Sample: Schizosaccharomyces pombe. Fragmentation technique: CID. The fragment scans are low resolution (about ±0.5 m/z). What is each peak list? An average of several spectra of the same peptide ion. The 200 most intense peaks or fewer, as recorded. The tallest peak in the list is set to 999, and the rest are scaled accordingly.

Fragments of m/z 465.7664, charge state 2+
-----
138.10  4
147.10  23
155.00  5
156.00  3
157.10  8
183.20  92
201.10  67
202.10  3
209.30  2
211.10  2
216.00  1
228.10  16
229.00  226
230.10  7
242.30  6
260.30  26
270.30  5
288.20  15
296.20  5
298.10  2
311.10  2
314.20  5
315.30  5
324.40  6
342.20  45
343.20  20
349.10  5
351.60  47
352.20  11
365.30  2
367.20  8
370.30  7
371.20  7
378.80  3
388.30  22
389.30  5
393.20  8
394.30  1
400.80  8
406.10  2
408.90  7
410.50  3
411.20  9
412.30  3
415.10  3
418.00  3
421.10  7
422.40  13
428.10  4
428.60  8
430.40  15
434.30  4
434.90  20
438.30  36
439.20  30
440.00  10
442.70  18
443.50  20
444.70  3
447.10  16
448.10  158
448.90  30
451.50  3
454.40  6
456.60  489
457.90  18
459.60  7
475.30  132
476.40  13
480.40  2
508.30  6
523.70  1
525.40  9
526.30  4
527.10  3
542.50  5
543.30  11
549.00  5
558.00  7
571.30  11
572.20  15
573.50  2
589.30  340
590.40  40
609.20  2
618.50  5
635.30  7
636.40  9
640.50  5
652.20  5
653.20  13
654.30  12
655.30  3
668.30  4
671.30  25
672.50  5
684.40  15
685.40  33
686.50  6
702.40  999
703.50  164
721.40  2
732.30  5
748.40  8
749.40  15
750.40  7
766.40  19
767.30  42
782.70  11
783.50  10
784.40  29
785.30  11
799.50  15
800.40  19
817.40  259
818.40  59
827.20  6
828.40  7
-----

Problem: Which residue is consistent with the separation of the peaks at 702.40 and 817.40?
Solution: The residue matching the gap of 115.00 is aspartate (D), residue mass 115.03.

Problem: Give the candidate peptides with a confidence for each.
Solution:
1. IDLNSQLK | 99%

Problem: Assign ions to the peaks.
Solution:
* 147.10 = y1
* 260.30 = y2
* 388.30 = y3
* 475.30 = y4
* 589.30 = y5
* 702.40 = y6
* 351.60 = y6²⁺
* 817.40 = y7
* 229.00 = b2
* 342.20 = b3
* 671.30 = b6
* 784.40 = b7
* 685.40 = y6-NH3
* 438.30 = b4-H2O
* 767.30 = b7-NH3
* 201.10 = a2
* 456.60 = p-H2O²⁺
* 389.30 = y3 iso1
* 476.40 = y4 iso1
* 590.40 = y5 iso1
* 686.50 = y6-NH3 iso1
* 703.50 = y6 iso1
* 785.30 = b7 iso1
* 818.40 = y7 iso1

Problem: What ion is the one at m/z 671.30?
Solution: m/z 671.30 is b6: the first 6 residues (IDLNSQ), charge 1+.

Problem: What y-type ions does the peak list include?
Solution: y1, y2, y3, y4, y5, y6 and y7.

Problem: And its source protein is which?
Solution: ATP synthase subunit d, mitochondrial (atp7, O94390), residues 85 to 92.